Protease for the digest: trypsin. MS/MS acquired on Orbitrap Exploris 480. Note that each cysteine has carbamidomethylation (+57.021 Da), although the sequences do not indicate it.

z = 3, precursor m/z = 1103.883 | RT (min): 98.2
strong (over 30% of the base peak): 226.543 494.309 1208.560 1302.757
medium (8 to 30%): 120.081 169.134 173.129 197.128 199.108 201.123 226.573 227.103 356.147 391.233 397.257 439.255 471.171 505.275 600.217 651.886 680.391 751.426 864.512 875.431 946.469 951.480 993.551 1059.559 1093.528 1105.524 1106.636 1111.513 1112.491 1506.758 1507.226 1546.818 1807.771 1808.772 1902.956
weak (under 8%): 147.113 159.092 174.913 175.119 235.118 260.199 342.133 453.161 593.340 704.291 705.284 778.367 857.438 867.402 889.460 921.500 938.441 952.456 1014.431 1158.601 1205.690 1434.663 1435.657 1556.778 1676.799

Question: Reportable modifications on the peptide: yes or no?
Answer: No.

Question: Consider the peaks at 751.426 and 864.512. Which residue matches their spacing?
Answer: With a residue mass of 113.084, leucine or isoleucine (L/I) matches the gap of 113.086.

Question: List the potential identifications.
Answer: SIPPPVNPTGDAFDPEEDEPVLELAWPHLK
Probability: 99%

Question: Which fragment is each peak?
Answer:
ion	m/z
immonium F	120.081
y1	147.113
immonium W	159.092
a2	173.129
b2	201.123
y2	260.199
int DPE	342.133
int PEE	356.147
int PPPV	391.233
y3	397.257
int EPVL	439.255
int DPEE	471.171
y4	494.309
int PPPVN	505.275
int PEEDE	600.217
y11++	651.886
y5	680.391
y6	751.426
y7	864.512
y16++	951.480
y8	993.551
y9	1106.636
y10	1205.690
y11	1302.757
y13	1546.818

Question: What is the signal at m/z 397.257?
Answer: At m/z 397.257 the ion is y3, which denotes the last 3 residues (HLK), charge 1+.

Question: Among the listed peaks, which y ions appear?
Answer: y1, y2, y3, y4, y5, y6, y7, y8, y9, y10, y11, y13 and y16.

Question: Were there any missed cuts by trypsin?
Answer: Count: 0.